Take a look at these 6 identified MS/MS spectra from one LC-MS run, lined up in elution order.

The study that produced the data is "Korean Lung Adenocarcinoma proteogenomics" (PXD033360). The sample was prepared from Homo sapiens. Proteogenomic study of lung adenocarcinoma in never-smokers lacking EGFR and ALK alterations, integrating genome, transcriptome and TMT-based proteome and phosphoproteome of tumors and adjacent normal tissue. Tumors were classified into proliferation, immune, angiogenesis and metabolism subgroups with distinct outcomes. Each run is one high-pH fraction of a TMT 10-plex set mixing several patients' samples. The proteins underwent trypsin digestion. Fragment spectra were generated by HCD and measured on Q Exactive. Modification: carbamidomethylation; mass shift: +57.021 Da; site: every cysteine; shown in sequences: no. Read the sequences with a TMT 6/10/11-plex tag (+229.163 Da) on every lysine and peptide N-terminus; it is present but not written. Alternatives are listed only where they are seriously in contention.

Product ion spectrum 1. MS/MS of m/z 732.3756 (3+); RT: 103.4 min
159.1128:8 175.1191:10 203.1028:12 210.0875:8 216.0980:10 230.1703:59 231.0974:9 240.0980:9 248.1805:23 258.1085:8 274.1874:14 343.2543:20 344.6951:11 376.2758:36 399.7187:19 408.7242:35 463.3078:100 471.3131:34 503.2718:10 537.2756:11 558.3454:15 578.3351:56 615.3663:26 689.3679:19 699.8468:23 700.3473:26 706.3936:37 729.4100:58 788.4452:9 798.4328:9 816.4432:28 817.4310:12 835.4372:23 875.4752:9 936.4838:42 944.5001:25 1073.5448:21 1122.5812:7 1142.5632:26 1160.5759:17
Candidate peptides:
* LQSGNSQESVTEQDSK | 99%
Fragment annotation: int. TE-CO = 203.1028 | int. QS = 216.0980 | tag ion = 230.1703 | int. TE = 231.0974 | int. QE-H2O = 240.0980 | int. QE = 258.1085 | b1 = 343.2543 | y4-H2O^2 = 344.6951 | y1 = 376.2758 | y2 = 463.3078 | b2 = 471.3131 | b3 = 558.3454 | y3 = 578.3351 | b4 = 615.3663 | y4-NH3 = 689.3679 | y4 = 706.3936 | b5 = 729.4100 | a6 = 788.4452 | b6-H2O = 798.4328 | b6 = 816.4432 | y5-H2O = 817.4310 | y5 = 835.4372 | y6 = 936.4838 | b7 = 944.5001 | b8 = 1073.5448 | y8 = 1122.5812 | b9-H2O = 1142.5632 | b9 = 1160.5759

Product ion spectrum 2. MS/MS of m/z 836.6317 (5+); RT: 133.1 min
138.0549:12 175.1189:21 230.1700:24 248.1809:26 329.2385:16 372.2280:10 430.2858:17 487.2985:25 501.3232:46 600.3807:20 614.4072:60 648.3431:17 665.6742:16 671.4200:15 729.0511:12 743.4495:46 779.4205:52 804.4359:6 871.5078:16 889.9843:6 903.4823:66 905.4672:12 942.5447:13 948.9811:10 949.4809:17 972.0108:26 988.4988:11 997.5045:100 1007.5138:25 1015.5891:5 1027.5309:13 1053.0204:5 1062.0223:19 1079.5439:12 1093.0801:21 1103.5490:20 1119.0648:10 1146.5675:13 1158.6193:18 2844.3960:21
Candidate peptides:
* VTALEQASEPPRPAEHLEPSHDAGREEAATTALAGLAR with an M+1 precursor | 99%
Fragment annotation: y1 = 175.1189 | tag ion = 230.1700 | b1 = 329.2385 | b2 = 430.2858 | y5 = 487.2985 | b3 = 501.3232 | y6 = 600.3807 | b4 = 614.4072 | b16^3 = 648.3431 | y7 = 671.4200 | b18^3 = 729.0511 | b5 = 743.4495 | y16^2 = 779.4205 | b6 = 871.5078 | b15^2 = 903.4823 | y18^2 = 905.4672 | b7 = 942.5447 | y19^2 = 948.9811 | y19^2 iso1 = 949.4809 | b16^2 = 972.0108 | y20-H2O^2 = 988.4988 | y20^2 = 997.5045 | y29^3 = 1007.5138 | y11 = 1015.5891 | y21-H2O^2 = 1053.0204 | y21^2 = 1062.0223 | y31^3 = 1079.5439 | b18^2 = 1093.0801 | b9 = 1158.6193

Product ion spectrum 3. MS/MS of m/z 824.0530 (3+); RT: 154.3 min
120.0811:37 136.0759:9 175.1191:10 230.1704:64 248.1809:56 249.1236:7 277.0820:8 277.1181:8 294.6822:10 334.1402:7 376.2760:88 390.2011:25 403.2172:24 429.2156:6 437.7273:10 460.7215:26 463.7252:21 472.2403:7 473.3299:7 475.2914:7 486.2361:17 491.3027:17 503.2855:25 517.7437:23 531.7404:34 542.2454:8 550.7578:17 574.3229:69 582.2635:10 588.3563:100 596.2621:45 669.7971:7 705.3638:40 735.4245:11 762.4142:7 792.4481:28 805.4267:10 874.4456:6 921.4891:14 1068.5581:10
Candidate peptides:
* CIAMM(+15.99)CNEFFEGFPDK | 90%
Fragment annotation: imm. F = 120.0811 | tag ion = 230.1704 | int. EF-CO = 249.1236 | int. EF = 277.1181 | y3^2 = 294.6822 | int. FEG = 334.1402 | y1 = 376.2760 | b1 = 390.2011 | a2 = 475.2914 | y2 = 491.3027 | b2 = 503.2855 | b3 = 574.3229 | y3 = 588.3563 | b4 = 705.3638 | y4 = 735.4245 | y5 = 792.4481 | y6 = 921.4891 | y7 = 1068.5581

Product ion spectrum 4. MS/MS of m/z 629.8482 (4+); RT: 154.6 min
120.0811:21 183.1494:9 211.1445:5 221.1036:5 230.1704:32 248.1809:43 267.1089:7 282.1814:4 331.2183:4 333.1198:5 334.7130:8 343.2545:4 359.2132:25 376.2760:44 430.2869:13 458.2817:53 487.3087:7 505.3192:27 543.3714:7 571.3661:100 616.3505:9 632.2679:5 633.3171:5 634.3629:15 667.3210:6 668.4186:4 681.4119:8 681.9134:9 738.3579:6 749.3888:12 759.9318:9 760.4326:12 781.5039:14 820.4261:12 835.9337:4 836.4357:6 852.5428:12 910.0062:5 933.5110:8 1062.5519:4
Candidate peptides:
* EVLPLAFLGM(+15.99)HEIADEEK with an M+1 precursor | 90%
Fragment annotation: imm. F = 120.0811 | int. LP-CO = 183.1494 | int. LP = 211.1445 | tag ion = 230.1704 | int. HE = 267.1089 | int. PLA = 282.1814 | a1 = 331.2183 | b1 = 359.2132 | y1 = 376.2760 | a2 = 430.2869 | b2 = 458.2817 | y2-H2O = 487.3087 | y2 = 505.3192 | a3 = 543.3714 | b3 = 571.3661 | y3-H2O = 616.3505 | y3 = 634.3629 | b4 = 668.4186 | y4 = 749.3888 | b5 = 781.5039 | y5 = 820.4261 | b6 = 852.5428 | y6 = 933.5110 | y7 = 1062.5519

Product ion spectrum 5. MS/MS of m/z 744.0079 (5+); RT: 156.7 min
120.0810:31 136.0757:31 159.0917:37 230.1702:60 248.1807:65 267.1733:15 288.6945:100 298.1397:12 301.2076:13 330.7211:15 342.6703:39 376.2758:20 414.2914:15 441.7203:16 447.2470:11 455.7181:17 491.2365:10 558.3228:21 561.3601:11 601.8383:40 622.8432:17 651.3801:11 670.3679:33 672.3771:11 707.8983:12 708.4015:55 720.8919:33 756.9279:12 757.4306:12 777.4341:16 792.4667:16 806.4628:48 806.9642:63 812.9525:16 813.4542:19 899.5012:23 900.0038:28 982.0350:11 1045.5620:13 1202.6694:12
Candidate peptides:
* AIFQTIQNRNPVWYQALTHGLNEEQRK with an M+3 precursor | 90%
* AIFQTIQNRNPVWYQ(+0.98)ALTHGLNEEQRK with an M+2 precursor | 10%
The extra dalton could be deamidation or an isotope peak.
Fragment annotation (top candidate): imm. F = 120.0810 | imm. Y = 136.0757 | imm. W = 159.0917 | tag ion = 230.1702 | b1 = 301.2076 | y3^2 = 330.7211 | y1 = 376.2758 | b2 = 414.2914 | y9^3 = 447.2470 | b3 = 561.3601 | y8^2 = 601.8383 | b9^2 = 651.3801 | y9^2 = 670.3679 | b10^2 = 708.4015 | y10^2 = 720.8919 | b11^2 = 756.9279 | b11^2 iso1 = 757.4306 | y11^2 = 777.4341 | b12^2 = 806.4628 | b12^2 iso1 = 806.9642 | y12^2 = 812.9525 | y12^2 iso1 = 813.4542 | b13^2 = 899.5012 | b13^2 iso1 = 900.0038 | y8 = 1202.6694

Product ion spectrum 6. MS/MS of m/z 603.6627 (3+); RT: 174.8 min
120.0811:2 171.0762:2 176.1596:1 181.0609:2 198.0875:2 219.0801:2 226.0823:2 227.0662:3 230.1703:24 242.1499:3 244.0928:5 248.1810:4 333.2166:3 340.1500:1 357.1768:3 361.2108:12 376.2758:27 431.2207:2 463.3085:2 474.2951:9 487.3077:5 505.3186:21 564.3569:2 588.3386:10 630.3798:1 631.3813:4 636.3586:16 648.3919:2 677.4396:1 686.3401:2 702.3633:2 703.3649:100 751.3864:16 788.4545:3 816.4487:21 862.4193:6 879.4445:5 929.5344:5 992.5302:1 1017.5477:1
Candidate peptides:
* MLNDILQDMEK with an M+1 precursor | 99%
Fragment annotation: tag ion = 230.1703 | int. LQ = 242.1499 | int. QD = 244.0928 | a1 = 333.2166 | int. LQD = 357.1768 | b1 = 361.2108 | y1 = 376.2758 | y5-H2O^2 = 431.2207 | b2 = 474.2951 | y2-H2O = 487.3077 | y2 = 505.3186 | b3 = 588.3386 | y3 = 636.3586 | b4-NH3 = 686.3401 | b4 = 703.3649 | y4 = 751.3864 | a5 = 788.4545 | b5 = 816.4487 | y5-NH3 = 862.4193 | y5 = 879.4445 | b6 = 929.5344 | y6 = 992.5302